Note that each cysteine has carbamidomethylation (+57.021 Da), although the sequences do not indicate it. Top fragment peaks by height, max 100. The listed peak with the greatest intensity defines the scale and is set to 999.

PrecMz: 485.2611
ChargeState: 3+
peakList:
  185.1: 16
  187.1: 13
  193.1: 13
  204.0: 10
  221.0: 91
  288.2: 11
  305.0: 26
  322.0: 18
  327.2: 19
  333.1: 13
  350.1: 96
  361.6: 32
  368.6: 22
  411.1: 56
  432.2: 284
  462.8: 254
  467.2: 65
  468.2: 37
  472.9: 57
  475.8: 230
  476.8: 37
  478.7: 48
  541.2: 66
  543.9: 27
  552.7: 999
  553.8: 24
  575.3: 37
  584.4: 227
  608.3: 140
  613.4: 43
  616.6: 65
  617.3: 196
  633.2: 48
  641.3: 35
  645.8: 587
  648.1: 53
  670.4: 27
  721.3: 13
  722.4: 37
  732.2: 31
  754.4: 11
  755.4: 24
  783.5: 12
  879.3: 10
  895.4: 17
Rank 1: YGEPGEVFINK[Label:13C(6)15N(2)]GK[Label:13C(6)15N(2)] [high, 99%]
PTMs: a heavy SILAC label on K11 and a heavy SILAC label on K13 | Precursor mass error: +2.1 ppm | Intensity explained: 61% | Protein match: Splicing factor, proline- and glutamine-rich (SFPQ, P23246) | Measured neutral mass: 1452.761 Da
Peaks accounted for:
221.0: b2
350.1: b3
475.8: y8++
543.9: y10-H2O++
552.7: y10++
575.3: y5
608.3: y11-H2O++
617.3: y11++
633.2: b6
641.3: b12-H2O++
645.8: y12++
722.4: y6
732.2: b7
879.3: b8

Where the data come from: The sample under study is from Homo sapiens. Sample details: strain: 293T; material: cell lysate; extract: streptavidin affinity purification. Protein digestion was performed with trypsin. Tandem mass spectra were obtained on LTQ Orbitrap Velos. Fragment masses are of low resolution, good to about 0.5 m/z.